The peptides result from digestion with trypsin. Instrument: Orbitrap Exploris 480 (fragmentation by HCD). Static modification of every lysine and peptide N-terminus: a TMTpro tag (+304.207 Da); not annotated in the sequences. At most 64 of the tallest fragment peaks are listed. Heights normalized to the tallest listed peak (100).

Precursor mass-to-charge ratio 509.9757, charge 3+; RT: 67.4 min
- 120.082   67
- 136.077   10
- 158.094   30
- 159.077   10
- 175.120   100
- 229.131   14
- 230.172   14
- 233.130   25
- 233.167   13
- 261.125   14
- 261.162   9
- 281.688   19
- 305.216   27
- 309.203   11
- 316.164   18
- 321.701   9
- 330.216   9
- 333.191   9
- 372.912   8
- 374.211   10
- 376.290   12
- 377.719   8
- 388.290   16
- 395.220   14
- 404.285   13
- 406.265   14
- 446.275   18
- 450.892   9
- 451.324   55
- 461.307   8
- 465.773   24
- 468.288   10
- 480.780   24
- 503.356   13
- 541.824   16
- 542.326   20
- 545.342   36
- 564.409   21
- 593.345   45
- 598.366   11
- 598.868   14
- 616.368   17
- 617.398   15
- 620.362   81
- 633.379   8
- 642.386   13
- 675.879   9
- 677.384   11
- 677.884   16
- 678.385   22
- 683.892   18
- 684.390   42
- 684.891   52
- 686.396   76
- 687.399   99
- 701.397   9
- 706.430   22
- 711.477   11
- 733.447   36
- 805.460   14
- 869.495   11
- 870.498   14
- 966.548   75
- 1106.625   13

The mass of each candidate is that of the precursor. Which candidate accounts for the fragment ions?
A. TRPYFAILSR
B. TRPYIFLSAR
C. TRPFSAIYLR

B - TRPYIFLSAR. The b and y ion matches total 8 for A, 13 for B and 7 for C.

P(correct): 0.99
Marked peaks: 120.082 imm F | 136.077 imm Y | 158.094 y1-NH3 | 175.120 y1 | 229.131 y2-NH3 | 281.688 b2^2 | 305.216 intact tag | 316.164 y3-NH3 | 321.701 b3-NH3^2 | 330.216 b3^2 | 333.191 y3 | 374.211 internal PYI | 406.265 b1 | 446.275 y4 | 468.288 b5^2 | 541.824 b6^2 | 542.326 b6^2 isotope | 545.342 b2-NH3 | 593.345 y5 | 598.366 b7^2 | 598.868 b7^2 isotope | 706.430 y6 | 805.460 b4-NH3 | 869.495 y7 | 966.548 y8